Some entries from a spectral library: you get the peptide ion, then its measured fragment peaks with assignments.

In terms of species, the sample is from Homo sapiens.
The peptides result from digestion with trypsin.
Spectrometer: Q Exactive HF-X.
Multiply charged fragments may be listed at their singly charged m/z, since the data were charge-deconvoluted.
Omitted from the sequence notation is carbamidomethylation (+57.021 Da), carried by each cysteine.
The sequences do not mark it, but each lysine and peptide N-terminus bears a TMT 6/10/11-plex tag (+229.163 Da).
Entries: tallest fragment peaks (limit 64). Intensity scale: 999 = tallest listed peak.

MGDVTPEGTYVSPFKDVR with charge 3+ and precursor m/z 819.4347
136.076	212	Y immonium
158.093	21	y1-17
173.150	22	?
175.119	187	y1
176.160	23	?
199.108	50	int(TP)
227.103	84	int(PE)
230.170	277	tag ion
257.161	44	y2-17
274.188	999	y2
284.124	93	int(PEG)
333.216	52	a1
357.180	33	?
361.211	82	b1
367.162	82	?
376.276	20	?
385.172	43	int(TPEG)
418.232	29	b2
533.260	438	b3
604.336	26	a4
618.307	20	?
632.329	198	b4
689.349	56	?
705.384	66	a5
715.365	71	b5-18
717.414	85	int(PFKD)
733.376	450	b5
804.443	81	?
903.518	43	?
930.562	23	?
959.472	80	b7
973.569	56	y6-17
990.595	210	y6
1016.492	65	b8
1060.601	50	y7-17
1073.515	21	?
1077.627	257	y7
1099.531	75	b9-18
1117.541	85	b9
1176.696	136	y8
1224.645	21	?
1280.604	42	b10
1339.760	92	y9
1379.672	27	b11
1440.805	24	y10
1450.741	69	?
1497.828	121	y11
1566.800	32	?
1569.805	23	?
1626.868	20	y12
1637.969	29	?
1705.911	23	y13-18
1723.924	272	y13
1824.970	50	y14
1924.039	41	y15
2096.090	28	y17
2139.084	27	?
2183.113	304	b16
2227.133	21	?
2281.148	54	?
2299.166	291	?
2412.271	22	?
2438.283	67	?
2456.293	689	p
Estimated confidence: 99%

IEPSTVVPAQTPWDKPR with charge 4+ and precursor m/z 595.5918
101.071	143	Q immonium
110.071	289	?
120.081	110	?
133.043	119	?
136.076	754	?
141.102	191	?
169.097	146	?
175.119	252	y1
230.170	968	tag ion
235.119	171	?
248.180	98	?
272.171	109	y2
297.155	198	int(PAQ)
343.254	175	b1
376.275	421	?
398.203	83	int(PAQT)
472.296	537	b2
515.338	80	?
539.339	92	?
586.340	383	?
588.428	225	?
592.377	148	?
629.429	387	y3
630.366	196	?
638.371	132	b4-18
656.380	137	b4
685.407	117	?
687.387	417	?
693.398	97	?
721.407	133	?
725.486	310	?
729.433	149	a5
739.418	519	b5-18
754.431	146	?
757.429	585	b5
772.482	92	?
792.481	79	?
800.471	329	?
822.539	431	?
828.503	96	a6
838.487	79	b6-18
841.461	134	?
856.498	354	b6
899.502	99	?
932.472	141	?
963.535	131	?
1010.559	99	y6-17
1027.588	668	y6
1032.599	208	?
1035.611	169	?
1128.637	182	y7
1166.659	306	?
1237.696	483	?
1239.669	94	y8-17
1256.693	136	y8
1268.658	168	?
1327.731	312	y9
1336.763	307	?
1380.757	91	?
1406.770	85	y10-18
1424.784	999	y10
1449.851	87	?
1786.068	319	?
2379.444	722	?
Estimated confidence: 99%

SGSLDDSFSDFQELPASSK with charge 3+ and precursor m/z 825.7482
110.071	130	?
120.081	470	F immonium
141.102	52	?
169.097	52	?
175.119	59	?
230.170	505	tag ion
235.108	56	?
258.108	94	?
276.134	82	?
289.162	156	?
315.259	157	?
329.239	52	?
343.254	251	?
376.276	271	y1
404.189	47	?
430.286	265	?
442.322	50	?
456.338	81	?
463.308	111	y2
489.360	128	?
515.376	98	?
525.360	58	?
543.371	202	?
550.340	186	y3
574.340	54	b4
584.397	57	?
621.377	110	y4
626.419	114	?
689.285	124	?
689.366	103	b5
700.419	49	y5-18
702.435	62	?
718.430	856	y5
720.412	101	?
753.282	83	?
755.451	127	?
791.451	59	?
802.369	76	?
804.394	214	b6
831.514	69	y6
873.414	144	b7-18
891.426	229	b7
895.593	49	?
896.596	75	?
920.493	163	?
1010.503	49	a8
1017.602	114	?
1020.484	66	b8-18
1024.625	57	?
1038.494	94	b8
1108.676	353	?
1125.527	66	b9
1222.544	54	b10-18
1232.682	53	?
1240.552	276	b10
1302.651	84	?
1308.791	84	?
1458.775	523	?
1492.909	95	?
1495.919	154	?
1650.920	61	?
1651.039	999	?
2218.069	51	?
2318.244	76	?
Estimated confidence: 99%

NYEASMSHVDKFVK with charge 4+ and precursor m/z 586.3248
102.055	17	E immonium
104.053	20	M immonium
110.071	676	H immonium
112.050	40	?
120.081	18	F immonium
136.062	57	?
136.076	28	Y immonium
152.057	71	?
175.156	13	?
176.160	17	?
188.160	19	?
213.292	88	?
225.098	35	?
229.093	29	?
230.170	316	tag ion
239.114	21	?
248.181	22	?
249.098	14	?
253.093	30	?
267.108	34	?
312.048	14	?
313.243	17	?
344.213	19	b1
376.275	284	y1
429.300	14	?
431.303	22	?
473.292	57	y8^3
475.344	109	y2
485.327	19	?
507.275	18	b2
541.982	21	?
559.432	51	?
589.387	190	?
600.353	21	?
636.319	50	b3
672.516	40	?
700.413	23	?
700.509	22	?
707.355	40	b4
718.429	155	?
760.463	86	?
776.374	15	b5-18
794.389	37	b5
801.558	25	?
844.599	32	?
855.486	26	?
916.586	999	?
979.667	18	y4
1001.671	34	?
1029.663	29	?
1029.671	364	?
1094.696	35	y5
1114.756	49	?
1142.756	167	?
1171.737	53	?
1193.765	32	y6
1256.798	157	?
1370.835	64	?
1468.841	66	?
1486.870	217	?
1560.893	17	?
1577.905	52	?
1594.927	16	?
1752.965	14	?
Estimated confidence: 99%